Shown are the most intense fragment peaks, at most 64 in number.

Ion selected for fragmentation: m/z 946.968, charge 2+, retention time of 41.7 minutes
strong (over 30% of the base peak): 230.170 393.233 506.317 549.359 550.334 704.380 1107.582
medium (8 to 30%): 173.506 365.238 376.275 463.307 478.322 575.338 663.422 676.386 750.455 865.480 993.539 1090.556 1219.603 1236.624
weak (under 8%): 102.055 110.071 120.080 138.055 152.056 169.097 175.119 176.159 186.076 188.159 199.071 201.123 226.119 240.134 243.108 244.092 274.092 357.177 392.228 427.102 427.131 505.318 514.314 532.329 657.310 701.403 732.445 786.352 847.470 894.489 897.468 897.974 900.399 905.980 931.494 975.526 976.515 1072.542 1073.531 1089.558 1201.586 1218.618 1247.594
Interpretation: [TMT6plex]-YIC[Trioxidation]ENQDSISSK[TMT6plex]
Estimated probability: 0.90
Other candidates: none in contention
Modifications: a TMT 6/10/11-plex tag on the N-terminus, trioxidation on C3 and a TMT 6/10/11-plex tag on K12
Chemical formula: C73[13C]8H131N17[15N]2O30S
Calculated monoisotopic mass: 1891.9239 Da
Matched intensity: 68%
Taxon: Homo sapiens
Measured neutral mass: 1891.921 Da
Annotation: 376.275 y1; 463.307 y2; 550.334 y3; 663.422 y4; 750.455 y5; 865.480 y6; 993.539 y7; 1107.582 y8; 1236.624 y9; 393.233 b1; 506.317 b2; 657.310 b3; 786.352 b4; 900.399 b5; 532.329 y3-18; 732.445 y5-18; 847.470 y6-18; 975.526 y7-18; 976.515 y7-17; 1090.556 y8-17; 1218.618 y9-18; 1219.603 y9-17; 365.238 a1; 478.322 a2; 201.123 int. SI; 243.108 int. NQ; 244.092 int. EN; 102.055 imm(E); 230.170 intact tag

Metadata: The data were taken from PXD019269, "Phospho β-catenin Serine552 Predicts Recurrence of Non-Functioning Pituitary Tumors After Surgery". The sample analysed here came from Homo sapiens. Phosphoproteomic comparison of non-functioning pituitary neuroendocrine tumours grouped as non-invasive/non-recurrent, invasive and recurrent, aiming to find phosphorylation markers of recurrence after surgery. Tumour lysates were pooled per subgroup, TMT 4-plex labelled, combined, fractionated into 12 fractions and each fraction run in duplicate. Experimental condition: material: pituitary tumour tissue; clinical group: non-functioning pituitary tumour; extract: TiO2 phosphopeptide enrichment; tmt channels: non-invasive/non-recurrent (126), invasive (127, 129), recurrent (130); fraction: bRPLC fraction 2. Proteins were cut into peptides with trypsin. Fragmentation by HCD; spectra measured on LTQ Orbitrap.